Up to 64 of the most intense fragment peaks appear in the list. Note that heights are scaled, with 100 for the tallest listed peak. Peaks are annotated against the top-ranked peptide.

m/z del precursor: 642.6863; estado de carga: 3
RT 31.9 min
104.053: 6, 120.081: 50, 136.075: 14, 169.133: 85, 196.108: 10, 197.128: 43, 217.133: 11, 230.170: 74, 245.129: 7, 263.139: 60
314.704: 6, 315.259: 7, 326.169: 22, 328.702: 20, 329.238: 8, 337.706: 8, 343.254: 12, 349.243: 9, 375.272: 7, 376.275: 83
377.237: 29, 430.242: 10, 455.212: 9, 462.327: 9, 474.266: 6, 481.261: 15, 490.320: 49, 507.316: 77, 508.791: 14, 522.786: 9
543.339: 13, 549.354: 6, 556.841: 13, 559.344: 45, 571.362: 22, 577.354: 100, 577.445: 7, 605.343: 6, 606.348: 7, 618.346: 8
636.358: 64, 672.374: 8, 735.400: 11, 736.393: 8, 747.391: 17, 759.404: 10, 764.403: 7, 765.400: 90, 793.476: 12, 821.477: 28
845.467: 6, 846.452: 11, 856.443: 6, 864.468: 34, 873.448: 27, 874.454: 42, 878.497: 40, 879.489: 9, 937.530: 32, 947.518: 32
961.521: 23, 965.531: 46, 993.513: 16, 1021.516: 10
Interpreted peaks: 104.05 [M immonium]; 120.08 [F immonium]; 169.13 [int PV-CO]; 197.13 [int PV]; 217.13 [int PF-CO]; 230.17 [tag ion]; 245.13 [int PF]; 326.17 [int PVE]; 349.24 [a1]; 376.28 [y1]; 377.24 [b1]; 455.21 [int PVEE]; 462.33 [a2]; 481.26 [y6^2]; 490.32 [b2]; 507.32 [y2]; 549.35 [a3]; 559.34 [b3-H2O]; 577.35 [b3]; 618.35 [y3-H2O]; 636.36 [y3]; 747.39 [y4-H2O]; 765.40 [y4]; 793.48 [a5]; 821.48 [b5]; 846.45 [y5-H2O]; 864.47 [y5]; 878.50 [b6]; 937.53 [a7]; 947.52 [b7-H2O]; 961.52 [y6]; 965.53 [b7]
Putative IDs: {"[TMT6plex]-FISPFGSPVEEMK[TMT6plex]": "99%"}
Formula: C84[13C]8H142N16[15N]2O24S
Precursor mass error: -0.2 ppm
Bond coverage: 11 of 12
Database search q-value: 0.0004
Source protein: AT-hook containing transcription factor 1 (AHCTF1, A0A8V0Y5R2)
Position in protein: 2231-2243
Neutral mass: 1925.037 Da
Order not fixed by the main ion series: P4-F5

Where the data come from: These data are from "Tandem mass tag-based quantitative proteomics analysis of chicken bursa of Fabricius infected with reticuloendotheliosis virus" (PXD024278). Origin (species): Gallus gallus. Recorded for this sample: strain: specific-pathogen-free chicken; material: bursa of Fabricius; fraction: 5. The enzyme used for digestion was trypsin. Fragmentation by HCD; spectra measured on Q Exactive Plus.